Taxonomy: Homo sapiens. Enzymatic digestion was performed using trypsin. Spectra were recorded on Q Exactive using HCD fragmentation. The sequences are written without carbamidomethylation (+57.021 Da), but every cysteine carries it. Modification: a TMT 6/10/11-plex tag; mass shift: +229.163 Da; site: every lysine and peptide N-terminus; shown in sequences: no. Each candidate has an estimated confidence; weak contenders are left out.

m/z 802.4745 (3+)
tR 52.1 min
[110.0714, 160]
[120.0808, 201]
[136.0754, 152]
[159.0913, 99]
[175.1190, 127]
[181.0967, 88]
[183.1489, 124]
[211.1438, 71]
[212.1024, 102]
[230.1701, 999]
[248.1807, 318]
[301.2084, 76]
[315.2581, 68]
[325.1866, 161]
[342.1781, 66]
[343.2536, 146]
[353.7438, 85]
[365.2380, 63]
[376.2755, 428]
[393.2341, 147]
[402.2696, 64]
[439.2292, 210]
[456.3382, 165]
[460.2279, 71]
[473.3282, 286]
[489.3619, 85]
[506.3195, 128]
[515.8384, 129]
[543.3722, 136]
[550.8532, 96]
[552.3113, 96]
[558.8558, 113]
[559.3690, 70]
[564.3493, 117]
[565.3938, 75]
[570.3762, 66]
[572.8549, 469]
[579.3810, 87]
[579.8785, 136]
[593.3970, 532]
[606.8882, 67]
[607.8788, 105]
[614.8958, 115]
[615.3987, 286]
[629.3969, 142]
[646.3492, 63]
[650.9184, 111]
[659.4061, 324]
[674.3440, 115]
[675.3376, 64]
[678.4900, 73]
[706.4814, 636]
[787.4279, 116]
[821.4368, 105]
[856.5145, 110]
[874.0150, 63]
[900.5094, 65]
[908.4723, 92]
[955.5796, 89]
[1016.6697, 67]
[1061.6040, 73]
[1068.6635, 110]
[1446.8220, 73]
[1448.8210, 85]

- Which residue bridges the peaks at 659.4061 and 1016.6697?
  Gap of 357.2636 observed, consistent with residue mass 357.2579 for lysine (K) with a TMT 6/10/11-plex tag.

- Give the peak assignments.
    376.2755 y1 +K
  659.4061 y3 +PW
  1016.6697 y4 +K
  393.2341 b1 +Y
  506.3195 b2 +L
  821.4368 b4 +WE
  908.4723 b5 +S
  874.0150 b11 2+
  365.2380 a1
  136.0754 imm(Y)
  159.0913 imm(W)
  230.1701 whole tag

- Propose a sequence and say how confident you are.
  YLWESPSLAIKPWK [strong, 90%]

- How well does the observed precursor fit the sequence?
  The theoretical value, m/z 802.4782, yields a relative error of -4.6 ppm.